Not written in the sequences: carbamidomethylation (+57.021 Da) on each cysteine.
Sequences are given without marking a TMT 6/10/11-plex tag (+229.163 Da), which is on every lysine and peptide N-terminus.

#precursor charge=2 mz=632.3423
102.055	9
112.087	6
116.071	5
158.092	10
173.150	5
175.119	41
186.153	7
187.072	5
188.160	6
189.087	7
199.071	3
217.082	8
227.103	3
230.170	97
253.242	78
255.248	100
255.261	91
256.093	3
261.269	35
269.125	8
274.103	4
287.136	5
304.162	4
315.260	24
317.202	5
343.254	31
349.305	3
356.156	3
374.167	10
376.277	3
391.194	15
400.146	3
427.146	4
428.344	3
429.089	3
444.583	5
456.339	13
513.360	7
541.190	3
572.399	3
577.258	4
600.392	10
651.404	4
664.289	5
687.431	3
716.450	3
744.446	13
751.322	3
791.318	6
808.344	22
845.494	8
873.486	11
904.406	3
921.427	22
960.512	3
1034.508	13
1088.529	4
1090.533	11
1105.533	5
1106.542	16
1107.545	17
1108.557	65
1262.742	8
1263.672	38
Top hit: LIGSSGESER
Estimated probability: 99%
Modifications: only the fixed ones; Chemical formula: C49[13C]4H91N14[15N]O20; Monoisotopic mass: 1262.6669 Da; Precursor error: +2.5 ppm; Bond coverage: 9 of 9; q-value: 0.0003; Protein's organism: Cyprinodon variegatus; Precursor neutral mass: 1262.670 Da; Residues the ladder does not order: none
Identified fragments:
102.055	9 imm(E)
112.087	6 imm(R-NH3)
116.071	5 ?
158.092	10 y1-NH3
173.150	5 ?
175.119	41 y1
186.153	7 ?
187.072	5 ?
188.160	6 ?
189.087	7 ?
199.071	3 ?
217.082	8 ?
227.103	3 ?
230.170	97 cleaved tag
253.242	78 ?
255.248	100 ?
255.261	91 ?
256.093	3 internal-SGE-H2O
261.269	35 ?
269.125	8 ?
274.103	4 internal-SGE
287.136	5 y2-NH3
304.162	4 y2
315.260	24 a1
317.202	5 ?
343.254	31 b1
349.305	3 ?
356.156	3 ?
374.167	10 y3-NH3
376.277	3 ?
391.194	15 y3
400.146	3 ?
427.146	4 ?
428.344	3 a2
429.089	3 ?
444.583	5 ?
456.339	13 b2
513.360	7 b3
541.190	3 ?
572.399	3 a4
577.258	4 y5
600.392	10 b4
651.404	4 ?
664.289	5 y6
687.431	3 ?
716.450	3 a6
744.446	13 b6
751.322	3 y7
791.318	6 y8-NH3
808.344	22 y8
845.494	8 a7
873.486	11 b7
904.406	3 y9-NH3
921.427	22 y9
960.512	3 b8
1034.508	13 ?
1088.529	4 ?
1090.533	11 ?
1105.533	5 ?
1106.542	16 ?
1107.545	17 ?
1108.557	65 ?
1262.742	8 ?
1263.672	38 p

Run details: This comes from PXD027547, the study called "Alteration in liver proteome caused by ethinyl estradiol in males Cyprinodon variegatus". The material is from Cyprinodon variegatus. Recorded for this sample: run type: fraction series; material: liver; sex: male; TMT mix: 5 ethinyl estradiol 100 ng/L pools and 5 solvent control (DMSO) pools; time: 7 days exposure. The digest was prepared with trypsin. Instrument | LTQ Orbitrap Elite.